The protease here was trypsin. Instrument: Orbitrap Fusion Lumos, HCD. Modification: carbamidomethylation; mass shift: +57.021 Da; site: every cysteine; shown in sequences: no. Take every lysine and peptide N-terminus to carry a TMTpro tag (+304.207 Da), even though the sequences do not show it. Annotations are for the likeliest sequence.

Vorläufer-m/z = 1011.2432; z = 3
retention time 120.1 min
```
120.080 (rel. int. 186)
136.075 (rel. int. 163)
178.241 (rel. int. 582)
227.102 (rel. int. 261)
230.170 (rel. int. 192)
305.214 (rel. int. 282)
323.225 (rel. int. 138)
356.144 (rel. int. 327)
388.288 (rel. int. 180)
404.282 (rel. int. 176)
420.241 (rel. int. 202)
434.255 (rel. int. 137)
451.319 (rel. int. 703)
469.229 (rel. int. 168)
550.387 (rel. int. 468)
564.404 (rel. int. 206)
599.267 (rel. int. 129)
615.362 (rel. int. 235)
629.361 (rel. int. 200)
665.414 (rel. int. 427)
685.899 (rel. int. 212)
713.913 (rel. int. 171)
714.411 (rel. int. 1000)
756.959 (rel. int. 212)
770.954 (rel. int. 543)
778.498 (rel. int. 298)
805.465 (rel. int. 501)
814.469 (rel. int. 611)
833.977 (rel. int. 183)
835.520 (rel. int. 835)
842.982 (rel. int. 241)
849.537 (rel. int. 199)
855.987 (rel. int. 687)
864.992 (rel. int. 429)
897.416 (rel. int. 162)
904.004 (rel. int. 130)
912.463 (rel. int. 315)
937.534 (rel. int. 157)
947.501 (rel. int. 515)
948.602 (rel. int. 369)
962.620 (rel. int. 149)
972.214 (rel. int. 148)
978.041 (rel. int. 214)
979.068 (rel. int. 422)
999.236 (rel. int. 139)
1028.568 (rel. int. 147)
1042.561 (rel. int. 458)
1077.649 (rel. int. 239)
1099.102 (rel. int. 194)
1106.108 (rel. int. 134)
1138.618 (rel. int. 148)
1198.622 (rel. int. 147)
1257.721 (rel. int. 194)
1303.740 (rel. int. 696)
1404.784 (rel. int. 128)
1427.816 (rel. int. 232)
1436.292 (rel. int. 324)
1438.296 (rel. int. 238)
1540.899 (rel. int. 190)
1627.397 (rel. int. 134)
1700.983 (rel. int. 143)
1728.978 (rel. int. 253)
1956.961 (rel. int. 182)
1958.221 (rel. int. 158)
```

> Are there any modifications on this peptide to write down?
None to report.

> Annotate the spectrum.
- 550.387: y2
- 665.414: y3
- 778.498: y4
- 835.520: y5
- 948.602: y6
- 1077.649: y7
- 1303.740: y9
- 1404.784: y10
- 434.255: b1
- 1257.721: b8
- 629.361: b8^2
- 685.899: b9^2
- 1427.816: b10
- 714.411: b10^2
- 1540.899: b11
- 770.954: b11^2
- 814.469: b12^2
- 1728.978: b13
- 864.992: b13^2
- 978.041: b15^2
- 1042.561: b16^2
- 1099.102: b17^2
- 805.465: b12-18^2
- 855.987: b13-18^2
- 1700.983: a13
- 227.102: internal-PE
- 356.144: internal-PEE
- 469.229: internal-PEEL
- 305.214: tag ion

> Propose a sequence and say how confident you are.
* ELRPTLNELGISTPEELGLDKV	99%